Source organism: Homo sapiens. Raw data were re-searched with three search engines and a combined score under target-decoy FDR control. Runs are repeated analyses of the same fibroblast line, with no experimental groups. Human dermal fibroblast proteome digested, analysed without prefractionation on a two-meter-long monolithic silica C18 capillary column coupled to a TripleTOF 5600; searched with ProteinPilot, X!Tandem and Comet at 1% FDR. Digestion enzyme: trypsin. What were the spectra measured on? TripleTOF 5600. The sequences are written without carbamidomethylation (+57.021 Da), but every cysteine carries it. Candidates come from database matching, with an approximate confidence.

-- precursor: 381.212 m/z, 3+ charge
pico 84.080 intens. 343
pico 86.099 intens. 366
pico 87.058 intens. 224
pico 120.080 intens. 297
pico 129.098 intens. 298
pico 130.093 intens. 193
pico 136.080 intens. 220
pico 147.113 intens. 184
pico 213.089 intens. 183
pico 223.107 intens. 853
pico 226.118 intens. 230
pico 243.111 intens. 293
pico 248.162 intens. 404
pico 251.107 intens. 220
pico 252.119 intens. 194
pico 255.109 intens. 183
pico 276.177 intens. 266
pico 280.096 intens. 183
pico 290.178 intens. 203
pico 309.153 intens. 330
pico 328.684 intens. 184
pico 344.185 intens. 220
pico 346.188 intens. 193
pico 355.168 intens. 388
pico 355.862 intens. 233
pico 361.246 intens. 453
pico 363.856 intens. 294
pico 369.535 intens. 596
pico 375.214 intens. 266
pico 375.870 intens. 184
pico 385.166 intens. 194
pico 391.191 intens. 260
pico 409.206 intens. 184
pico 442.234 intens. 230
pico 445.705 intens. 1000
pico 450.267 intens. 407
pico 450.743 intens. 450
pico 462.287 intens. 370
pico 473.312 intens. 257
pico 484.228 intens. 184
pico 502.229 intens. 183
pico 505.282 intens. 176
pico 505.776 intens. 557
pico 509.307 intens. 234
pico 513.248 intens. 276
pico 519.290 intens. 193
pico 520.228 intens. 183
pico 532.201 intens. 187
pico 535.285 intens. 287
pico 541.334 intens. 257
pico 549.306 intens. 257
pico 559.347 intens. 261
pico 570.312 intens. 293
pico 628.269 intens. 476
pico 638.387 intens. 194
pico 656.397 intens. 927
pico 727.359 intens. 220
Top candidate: NQDKPPTLTK
P(correct): 0.99
Chemical formula: C49H84N14O17 | Monoisotopic mass: 1140.6139 Da | Share of listed intensity explained: 33% | Cleavages seen: 7 of 9 | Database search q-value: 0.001 | Taxon: Homo sapiens | Measured neutral mass: 1140.614 Da
Annotated peaks: K-NH3 immonium 84.08; L/I immonium 86.10; y_1 147.11; b_2 243.11; y_2 248.16; y_3 361.25; p-H2O+++ 375.21; b_7++ 391.19; y_8++ 450.27; y_4 462.29; y_9-H2O++ 505.28; y_9-NH3++ 505.78; y_5-H2O 541.33; y_5 559.35; y_6-H2O 638.39; y_6 656.40